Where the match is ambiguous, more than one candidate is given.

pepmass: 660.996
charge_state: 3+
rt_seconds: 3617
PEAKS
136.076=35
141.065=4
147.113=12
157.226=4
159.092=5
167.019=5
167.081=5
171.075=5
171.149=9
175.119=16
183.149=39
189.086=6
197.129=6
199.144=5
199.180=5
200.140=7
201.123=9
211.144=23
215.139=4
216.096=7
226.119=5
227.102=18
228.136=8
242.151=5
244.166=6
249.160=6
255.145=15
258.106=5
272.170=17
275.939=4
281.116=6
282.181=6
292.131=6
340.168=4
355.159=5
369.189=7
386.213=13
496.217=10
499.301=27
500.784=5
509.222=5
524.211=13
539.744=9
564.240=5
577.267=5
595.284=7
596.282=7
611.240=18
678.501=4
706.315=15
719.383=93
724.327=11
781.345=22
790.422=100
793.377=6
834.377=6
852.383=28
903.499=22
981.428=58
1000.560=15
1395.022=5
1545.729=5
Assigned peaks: 175.119 y1 +R; 272.170 y2 +P; 386.213 y3 +N; 499.301 y4 +L; 719.383 y6 +GY; 790.422 y7 +A; 903.499 y8 +L; 1000.560 y9 +P; 500.784 y9²⁺; 524.211 b5; 611.240 b6 +S; 724.327 b7 +I; 781.345 b8 +G; 852.383 b9 +A; 981.428 b10 +E; 539.744 b11²⁺ +P; 596.282 b12²⁺ +L; 255.145 y2-NH3; 369.189 y3-NH3; 706.315 b7-H2O; 834.377 b9-H2O; 496.217 a5; 183.149 internal-PL-CO; 200.140 internal-LN-CO; 201.123 internal-SI; 211.144 internal-PL; 227.102 internal-EP; 228.136 internal-LN; 242.151 internal-IGA; 258.106 internal-GAE; 282.181 internal-PLA; 292.131 internal-AGY; 355.159 internal-GAEP; 136.076 Y immonium
Candidate: ADEAHSIGAEPLAGYLNPR
How sure: confident, 99%
Chemical formula: C86H133N25O29
Calculated mass: 1979.9701 Da
Matched intensity: 82%
Backbone bonds with an ion: 13 of 18
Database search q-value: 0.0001
Measured neutral mass: 1979.966 Da
Order not fixed by the main ion series: A1-H5, G14-Y15

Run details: Proteins were proteolysed with trypsin. MS/MS on Q Exactive, fragmentation by HCD.